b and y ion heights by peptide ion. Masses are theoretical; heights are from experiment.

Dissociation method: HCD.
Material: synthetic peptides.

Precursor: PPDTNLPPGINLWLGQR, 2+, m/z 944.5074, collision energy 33
```
> ion at 175.119, 78 y1
> ion at 310.140, 106 b3
> ion at 360.199, 41 y3
> ion at 411.187, 100 b4
> ion at 525.230, 178 b5
> ion at 625.854, 215 y11++
> ion at 638.314, 348 b6
> ion at 886.489, 79 y7
> ion at 1056.595, 48 y9
> ion at 1153.648, 240 y10
> ion at 1250.700, 1000 y11
> ion at 1363.784, 75 y12
> ion at 1477.827, 43 y13
```

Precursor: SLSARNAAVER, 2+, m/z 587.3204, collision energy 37
```
> ion at 175.119, 1000 y1
> ion at 201.123, 360 b2
> ion at 258.150, 4 b5++
> ion at 273.156, 10 y5++
> ion at 288.155, 93 b3
> ion at 304.162, 81 y2
> ion at 315.172, 11 b6++
> ion at 350.690, 37 b7++
> ion at 359.193, 8 b4
> ion at 386.209, 69 b8++
> ion at 403.230, 71 y3
> ion at 408.228, 27 y7++
> ion at 435.743, 6 b9++
> ion at 443.746, 69 y8++
> ion at 474.267, 138 y4
> ion at 487.262, 64 y9++
> ion at 500.265, 23 b10++
> ion at 515.294, 92 b5
> ion at 543.804, 26 y10++
> ion at 545.304, 160 y5
> ion at 629.337, 43 b6
> ion at 659.347, 312 y6
> ion at 700.374, 68 b7
> ion at 771.411, 281 b8
> ion at 870.479, 225 b9
> ion at 886.485, 4 y8
> ion at 973.517, 4 y9
> ion at 999.522, 255 b10
```

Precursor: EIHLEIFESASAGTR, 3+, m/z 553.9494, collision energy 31
```
> ion at 175.119, 81 y1
> ion at 243.134, 27 b2
> ion at 246.132, 17 y5++
> ion at 276.167, 31 y2
> ion at 281.651, 21 y6++
> ion at 333.188, 428 y3
> ion at 380.193, 231 b3
> ion at 404.225, 397 y4
> ion at 441.740, 35 b7++
> ion at 491.257, 1000 y5
> ion at 493.277, 201 b4
> ion at 506.261, 29 b8++
> ion at 549.777, 23 b9++
> ion at 562.294, 323 y6
> ion at 622.320, 525 b5
> ion at 649.326, 631 y7
> ion at 735.404, 591 b6
> ion at 778.369, 225 y8
> ion at 882.472, 238 b7
> ion at 925.437, 35 y9
> ion at 1011.515, 117 b8
> ion at 1098.547, 48 b9
```

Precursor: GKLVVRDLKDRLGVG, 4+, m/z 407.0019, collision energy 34
```
> ion at 175.108, 113 y2
> ion at 186.124, 1000 b2
> ion at 232.129, 13 y3
> ion at 299.208, 277 b3
> ion at 345.213, 25 y4
> ion at 372.722, 205 y7++
> ion at 375.564, 47 b10+++
> ion at 384.740, 352 b7++
> ion at 427.598, 66 b11+++
> ion at 429.264, 290 y8++
> ion at 441.282, 29 b8++
> ion at 442.933, 41 y12+++
> ion at 465.293, 53 b12+++
> ion at 480.628, 94 y13+++
> ion at 484.300, 282 b13+++
> ion at 501.314, 222 y5
> ion at 517.323, 25 b14+++
> ion at 562.843, 559 b10++
> ion at 564.828, 38 y10++
> ion at 614.362, 585 y11++
> ion at 616.341, 750 y6
> ion at 640.893, 18 b11++
> ion at 663.896, 522 y12++
> ion at 697.436, 37 b12++
> ion at 720.438, 40 y13++
> ion at 725.946, 131 b13++
> ion at 744.436, 213 y7
> ion at 768.473, 110 b7
> ion at 857.520, 18 y8
> ion at 972.547, 19 y9
```

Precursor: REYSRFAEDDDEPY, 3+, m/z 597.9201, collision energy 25
```
> ion at 182.081, 29 y1
> ion at 279.134, 528 y2
> ion at 286.151, 1 b2
> ion at 346.677, 2 b5++
> ion at 408.177, 2 y3
> ion at 420.212, 1 b6++
> ion at 455.730, 6 b7++
> ion at 520.251, 14 b8++
> ion at 577.765, 29 b9++
> ion at 635.278, 35 b10++
> ion at 692.792, 157 b11++
> ion at 757.313, 1000 b12++
> ion at 805.840, 6 b13++
```

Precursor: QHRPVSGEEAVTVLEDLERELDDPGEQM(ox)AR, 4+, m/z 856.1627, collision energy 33
```
> ion at 175.119, 136 y1
> ion at 246.156, 33 y2
> ion at 260.143, 17 b4++
> ion at 261.129, 31 y4++
> ion at 266.125, 59 b2
> ion at 381.704, 20 b7++
> ion at 402.687, 299 y7++
> ion at 422.226, 87 b3
> ion at 446.225, 60 b8++
> ion at 510.746, 427 b9++
> ion at 521.250, 79 y4
> ion at 546.265, 860 b10++
> ion at 595.799, 370 b11++
> ion at 618.347, 61 b5
> ion at 646.323, 254 b12++
> ion at 695.857, 87 b13++
> ion at 705.379, 42 b6
> ion at 707.314, 114 y6
> ion at 716.828, 44 y12++
> ion at 752.399, 51 b14++
> ion at 762.401, 39 b7
> ion at 781.349, 32 y13++
> ion at 804.367, 1000 y7
> ion at 837.891, 126 y14++
> ion at 873.428, 43 b23+++
> ion at 874.434, 90 b16++
> ion at 891.443, 96 b8
> ion at 895.405, 159 y15++
> ion at 919.394, 194 y8
> ion at 959.926, 274 y16++
> ion at 1016.468, 423 y17++
> ion at 1020.486, 135 b9
> ion at 1066.002, 160 y18++
> ion at 1091.523, 250 b10
> ion at 1116.526, 392 y19++
> ion at 1166.060, 98 y20++
> ion at 1190.591, 82 b11
> ion at 1201.579, 44 y21++
> ion at 1309.638, 58 b23++
> ion at 1390.707, 121 b13
```

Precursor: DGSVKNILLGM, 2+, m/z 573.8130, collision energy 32
```
> ion at 150.058, 732 y1
> ion at 173.056, 49 b2
> ion at 207.080, 1000 y2
> ion at 260.088, 99 b3
> ion at 320.164, 209 y3
> ion at 357.693, 43 b7++
> ion at 359.156, 39 b4
> ion at 414.235, 74 b8++
> ion at 487.251, 63 b5
> ion at 601.294, 246 b6
> ion at 714.378, 988 b7
> ion at 788.470, 93 y7
> ion at 827.462, 856 b8
> ion at 887.538, 40 y8
> ion at 940.546, 236 b9
> ion at 997.568, 89 b10
```

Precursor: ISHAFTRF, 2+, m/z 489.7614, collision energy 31
```
> ion at 166.086, 32 y1
> ion at 201.123, 55 b2
> ion at 321.174, 20 y5++
> ion at 322.187, 21 y2
> ion at 338.182, 127 b3
> ion at 389.703, 1000 y6++
> ion at 407.222, 27 b7++
> ion at 409.219, 39 b4
> ion at 423.235, 104 y3
> ion at 433.219, 496 y7++
> ion at 556.288, 5 b5
> ion at 570.303, 449 y4
> ion at 641.341, 954 y5
> ion at 778.399, 200 y6
> ion at 865.432, 132 y7
```

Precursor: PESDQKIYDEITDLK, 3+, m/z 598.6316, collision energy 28
```
> ion at 147.113, 244 y1
> ion at 227.103, 410 b2
> ion at 260.197, 1000 y2
> ion at 314.135, 78 b3
> ion at 343.161, 54 b6++
> ion at 375.224, 74 y3
> ion at 399.703, 290 b7++
> ion at 429.162, 335 b4
> ion at 476.271, 145 y4
> ion at 481.235, 75 b8++
> ion at 538.748, 118 b9++
> ion at 557.220, 110 b5
> ion at 589.356, 117 y5
> ion at 603.270, 159 b10++
> ion at 619.337, 19 y10++
> ion at 659.812, 89 b11++
> ion at 683.367, 171 y11++
> ion at 685.315, 270 b6
> ion at 718.398, 178 y6
> ion at 740.880, 58 y12++
> ion at 767.849, 476 b13++
> ion at 784.396, 718 y13++
> ion at 798.399, 132 b7
> ion at 824.391, 18 b14++
> ion at 833.425, 381 y7
> ion at 848.917, 430 y14++
> ion at 961.463, 49 b8
> ion at 996.488, 730 y8
> ion at 1076.490, 17 b9
> ion at 1109.573, 224 y9
> ion at 1205.532, 61 b10
```

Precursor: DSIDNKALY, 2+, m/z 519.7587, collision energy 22
```
> ion at 182.081, 1000 y1
> ion at 203.066, 184 b2
> ion at 295.165, 164 y2
> ion at 316.150, 54 b3
> ion at 366.202, 8 y3
> ion at 372.680, 54 b7++
> ion at 418.729, 292 y7++
> ion at 429.222, 94 b8++
> ion at 431.177, 40 b4
> ion at 462.245, 34 y8++
> ion at 494.297, 27 y4
> ion at 545.220, 24 b5
> ion at 608.340, 108 y5
> ion at 673.315, 58 b6
> ion at 723.367, 601 y6
> ion at 744.352, 372 b7
> ion at 836.451, 210 y7
> ion at 857.436, 863 b8
> ion at 923.483, 5 y8
```

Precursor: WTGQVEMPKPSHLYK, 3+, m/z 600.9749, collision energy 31
```
> ion at 147.113, 500 y1
> ion at 288.134, 617 b2
> ion at 310.176, 431 y2
> ion at 345.156, 74 b3
> ion at 423.260, 98 y3
> ion at 485.279, 194 y8++
> ion at 550.800, 286 y9++
> ion at 560.319, 68 y4
> ion at 615.321, 205 y10++
> ion at 647.351, 96 y5
> ion at 664.855, 299 y11++
> ion at 701.325, 53 b6
> ion at 728.884, 187 y12++
> ion at 744.404, 801 y6
> ion at 757.395, 1000 y13++
> ion at 807.919, 911 y14++
> ion at 827.906, 166 b14++
> ion at 872.499, 69 y7
> ion at 969.552, 830 y8
> ion at 1100.592, 210 y9
> ion at 1229.635, 149 y10
> ion at 1328.703, 59 y11
```